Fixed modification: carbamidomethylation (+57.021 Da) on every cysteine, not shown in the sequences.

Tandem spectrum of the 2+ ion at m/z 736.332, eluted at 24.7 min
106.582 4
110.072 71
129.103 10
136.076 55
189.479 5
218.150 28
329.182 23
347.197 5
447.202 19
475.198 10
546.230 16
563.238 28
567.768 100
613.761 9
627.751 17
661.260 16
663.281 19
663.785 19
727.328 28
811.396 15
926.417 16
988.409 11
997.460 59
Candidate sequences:
* SSYHADQQAHEAK (almost certain, 99%)
Modifications: none
Calculated mass: 1470.6488 Da
Bond coverage: 8 of 12
Species: Pseudomonas putida
Neutral mass: 1470.649 Da
Residues whose order the peaks leave open: S1-Y3, Q7-A9
Interpreted peaks: imm(H) 110.072; y1-18 129.103; imm(Y) 136.076; y2 218.150; y3-18 329.182; y3 347.197; a4 447.202; b4 475.198; b5 546.230; b10^2+ 563.238; y10^2+ 567.768; b11^2+ 627.751; b6 661.260; b12^2+ 663.281; b12^2+ isotope 663.785; parent-18^2+ 727.328; y7 811.396; y8 926.417; b9 988.409; y9 997.460

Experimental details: The sample was prepared from Pseudomonas putida KT2440. The study asks how loss of the tRNA pseudouridine synthases TruA or RluA changes the proteome of Pseudomonas putida, in relation to an elevated mutation frequency. Wild-type, truA deletion and rluA deletion strains were grown in three independent cultures each to mid-log phase and compared by label-free whole-cell proteomics. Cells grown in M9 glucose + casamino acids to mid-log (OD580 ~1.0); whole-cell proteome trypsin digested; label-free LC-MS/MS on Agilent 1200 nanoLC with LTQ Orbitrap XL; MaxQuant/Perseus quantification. Experimental condition: strain: PaW85 (KT2440 isogenic); material: whole cells; genotype: rluA deletion; medium: M9 glucose + casamino acids; time: mid-log phase. The proteins were cleaved with trypsin. Acquisition was done on LTQ Orbitrap XL.